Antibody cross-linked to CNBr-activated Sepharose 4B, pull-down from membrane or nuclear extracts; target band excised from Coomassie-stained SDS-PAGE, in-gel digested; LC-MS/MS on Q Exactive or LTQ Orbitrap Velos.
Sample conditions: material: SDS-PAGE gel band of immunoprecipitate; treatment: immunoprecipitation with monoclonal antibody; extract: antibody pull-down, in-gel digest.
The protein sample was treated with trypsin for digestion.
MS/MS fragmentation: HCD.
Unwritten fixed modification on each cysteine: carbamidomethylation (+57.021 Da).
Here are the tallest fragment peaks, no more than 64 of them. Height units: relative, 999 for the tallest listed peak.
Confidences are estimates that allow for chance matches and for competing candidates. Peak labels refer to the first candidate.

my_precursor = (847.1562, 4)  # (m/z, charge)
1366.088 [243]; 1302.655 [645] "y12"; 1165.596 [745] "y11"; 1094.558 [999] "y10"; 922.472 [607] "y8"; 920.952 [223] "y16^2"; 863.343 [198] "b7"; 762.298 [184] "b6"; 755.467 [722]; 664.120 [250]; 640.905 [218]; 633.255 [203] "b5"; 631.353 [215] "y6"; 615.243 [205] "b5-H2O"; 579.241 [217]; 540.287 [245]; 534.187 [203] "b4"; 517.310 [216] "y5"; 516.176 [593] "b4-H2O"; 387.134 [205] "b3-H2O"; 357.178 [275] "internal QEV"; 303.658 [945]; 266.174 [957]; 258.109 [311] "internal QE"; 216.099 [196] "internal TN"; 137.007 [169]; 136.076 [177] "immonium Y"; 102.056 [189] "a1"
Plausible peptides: {"EM[+15.9949]QEVETNLQEVVFDYLHATAYQNTALGR": "90%"}
Monoisotopic mass: 3384.5932 Da | Precursor mass error: +0.7 ppm | Explained intensity: 62% | Bonds covered: 11 of 28 | Source protein: Mitochondrial-processing peptidase subunit beta (PMPCB, O75439) | Residues: 181-209 | Taxon: Homo sapiens | Neutral mass: 3384.596 Da